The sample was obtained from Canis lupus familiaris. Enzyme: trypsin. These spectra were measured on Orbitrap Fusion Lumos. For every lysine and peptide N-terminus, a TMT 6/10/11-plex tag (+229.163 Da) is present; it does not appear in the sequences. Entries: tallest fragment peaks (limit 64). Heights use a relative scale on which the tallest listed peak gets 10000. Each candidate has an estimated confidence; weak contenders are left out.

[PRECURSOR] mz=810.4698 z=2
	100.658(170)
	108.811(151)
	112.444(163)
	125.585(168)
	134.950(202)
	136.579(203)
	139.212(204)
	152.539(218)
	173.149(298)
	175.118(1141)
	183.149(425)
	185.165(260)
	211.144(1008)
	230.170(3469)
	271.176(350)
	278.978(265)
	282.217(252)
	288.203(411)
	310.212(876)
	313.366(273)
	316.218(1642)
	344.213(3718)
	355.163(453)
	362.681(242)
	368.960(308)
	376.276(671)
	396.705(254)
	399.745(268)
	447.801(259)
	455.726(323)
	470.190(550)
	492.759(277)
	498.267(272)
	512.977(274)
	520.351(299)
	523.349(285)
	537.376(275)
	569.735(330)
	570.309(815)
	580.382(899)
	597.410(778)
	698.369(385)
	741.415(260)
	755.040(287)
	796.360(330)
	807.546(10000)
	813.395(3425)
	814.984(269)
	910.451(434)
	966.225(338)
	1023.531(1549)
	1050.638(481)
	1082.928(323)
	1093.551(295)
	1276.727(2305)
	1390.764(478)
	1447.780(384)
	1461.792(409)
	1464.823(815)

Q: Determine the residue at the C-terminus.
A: Arginine (R)

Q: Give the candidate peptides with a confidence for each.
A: NPEQDPIPLVLR
Match probability: 0.99

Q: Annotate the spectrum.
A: y1 (175.118); int(PI-CO) (183.149); int(PI) (211.144); cleaved tag (230.170); y2-NH3 (271.176); y2 (288.203); int(PLV) (310.212); a1 (316.218); b1 (344.213); int(PEQ) (355.163); int(PEQD) (470.190); int(PIPLV) (520.351); b3 (570.309); y5-NH3 (580.382); y5 (597.410); b4 (698.369); y7 (807.546); b5 (813.395); b6 (910.451); b7 (1023.531); y9 (1050.638); y11 (1276.727)

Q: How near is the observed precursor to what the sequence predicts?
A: The error is +0.3 ppm relative to the theoretical m/z of 810.4695.

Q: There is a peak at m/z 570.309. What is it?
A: The signal at m/z 570.309 is annotated b3: the first 3 residues (NPE), charge 1+.

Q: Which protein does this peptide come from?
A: Rho GTPase activating protein 1 (ARHGAP1, A0A8C0SFP9), residues 263 to 274.

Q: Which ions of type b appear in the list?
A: b1, b3, b4, b5, b6 and b7.